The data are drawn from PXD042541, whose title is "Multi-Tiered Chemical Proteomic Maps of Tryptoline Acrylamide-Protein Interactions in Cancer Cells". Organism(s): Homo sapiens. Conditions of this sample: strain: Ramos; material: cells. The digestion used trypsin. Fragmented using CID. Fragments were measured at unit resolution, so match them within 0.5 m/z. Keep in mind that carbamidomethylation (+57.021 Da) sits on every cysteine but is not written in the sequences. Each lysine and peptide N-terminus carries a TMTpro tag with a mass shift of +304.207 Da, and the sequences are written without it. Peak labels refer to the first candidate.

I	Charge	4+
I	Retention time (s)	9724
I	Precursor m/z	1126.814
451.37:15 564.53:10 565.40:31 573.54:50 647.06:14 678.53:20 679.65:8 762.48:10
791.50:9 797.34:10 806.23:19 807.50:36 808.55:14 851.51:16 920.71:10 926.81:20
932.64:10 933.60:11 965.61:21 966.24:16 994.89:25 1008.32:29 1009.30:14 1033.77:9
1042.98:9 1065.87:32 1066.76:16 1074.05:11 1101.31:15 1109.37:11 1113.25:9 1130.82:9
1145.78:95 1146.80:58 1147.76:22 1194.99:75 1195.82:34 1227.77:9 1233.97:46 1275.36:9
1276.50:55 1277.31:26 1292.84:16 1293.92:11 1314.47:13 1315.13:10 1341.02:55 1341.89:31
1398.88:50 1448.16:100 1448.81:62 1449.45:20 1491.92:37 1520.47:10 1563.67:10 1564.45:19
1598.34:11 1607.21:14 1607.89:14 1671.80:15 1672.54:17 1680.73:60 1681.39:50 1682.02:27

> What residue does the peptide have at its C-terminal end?
K = lysine.

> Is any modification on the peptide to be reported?
None.

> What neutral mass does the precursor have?
Applying (m/z − 1.00728) × 4 yields 4503.227 Da.

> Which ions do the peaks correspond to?
451.37 y1 +K, 565.40 y2 +N, 678.53 y3 +I, 807.50 y4 +E, 920.71 y5 +I, 1145.78 y7 +PQ, 573.54 y7^2+, 1292.84 y8 +F, 647.06 y8^2+, 806.23 y12^2+, 762.48 b5, 1033.77 b8 +GVD, 926.81 b15^2+, 1008.32 b16^2+ +Y, 1065.87 b17^2+ +D, 1194.99 b19^2+ +EE, 1276.50 b20^2+ +Y, 1341.02 b21^2+ +E, 1448.16 b23^2+ +DV, 1563.67 b26^2+ +SGS, 1607.21 b27^2+ +S, 1680.73 b28^2+ +F, 679.65 y3 iso1, 808.55 y4 iso1, 1146.80 y7 iso1, 1293.92 y8 iso1

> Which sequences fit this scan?
GTISVGVDATDLFDRYDEEYEDVSGSSFPQIEINK (confidence 99%)

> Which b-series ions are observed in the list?
b5, b8, b15, b16, b17, b19, b20, b21, b23, b26, b27 and b28.

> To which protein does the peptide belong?
DnaJ homolog subfamily C member 11 (DNAJC11, Q9NVH1), residues 127 to 161.

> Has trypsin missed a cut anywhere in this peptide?
Uncut after R15; total 1.

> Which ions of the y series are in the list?
y1, y2, y3, y4, y5, y7, y8 and y12.